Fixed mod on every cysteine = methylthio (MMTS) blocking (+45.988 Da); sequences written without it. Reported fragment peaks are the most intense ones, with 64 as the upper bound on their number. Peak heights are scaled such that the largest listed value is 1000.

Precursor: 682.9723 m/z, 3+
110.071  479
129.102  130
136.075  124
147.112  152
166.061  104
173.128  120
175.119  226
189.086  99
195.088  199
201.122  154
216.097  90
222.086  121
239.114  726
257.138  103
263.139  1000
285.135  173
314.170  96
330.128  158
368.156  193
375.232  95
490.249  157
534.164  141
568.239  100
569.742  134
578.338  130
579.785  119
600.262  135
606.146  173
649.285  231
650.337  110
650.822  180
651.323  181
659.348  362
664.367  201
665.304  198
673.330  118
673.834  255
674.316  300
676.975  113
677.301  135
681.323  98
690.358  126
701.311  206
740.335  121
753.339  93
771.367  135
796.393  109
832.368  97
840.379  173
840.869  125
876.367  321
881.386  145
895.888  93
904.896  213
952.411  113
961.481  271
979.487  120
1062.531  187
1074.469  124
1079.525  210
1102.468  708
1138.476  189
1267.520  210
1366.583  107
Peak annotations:
* 175.119 = y1 +R
* 600.262 = y4 +YCI
* 701.311 = y5 +T
* 952.411 = y7 +NH
* 1138.476 = y9 +GE
* 569.742 = y9++
* 1267.520 = y10 +E
* 1366.583 = y11 +V
* 740.335 = y12++ +I
* 840.379 = y14++ +AE
* 904.896 = y15++ +E
* 649.285 = y16+++ +H
* 239.114 = b2 +TH
* 368.156 = b3 +E
* 568.239 = b5 +AE
* 681.323 = b6 +I
* 895.888 = y15-H2O++
* 676.975 = p-H2O+++
* 677.301 = p-NH3+++
* 314.170 = int(AEI)
* 330.128 = int(EAE)
* 110.071 = imm(H)
* 136.075 = imm(Y)
Putative peptide: THEAEIVEGENHTYCIR - 0.99
Elemental formula: C85H131N25O30S2 | Mass error: +0.8 ppm | Bond coverage: 11 of 16 | From protein: Filamin A (Flna, A0A8I5ZV49) | Residues: 2185-2201 | Taxon: Rattus norvegicus | Measured neutral mass: 2045.895 Da | Order not fixed by the main ion series: A4-E5, G9-E10, N11-H12, Y14-I16

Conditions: The sample comes from Rattus norvegicus. Proteolysis was carried out with trypsin. MS/MS on Orbitrap Exploris 480, fragmentation by HCD.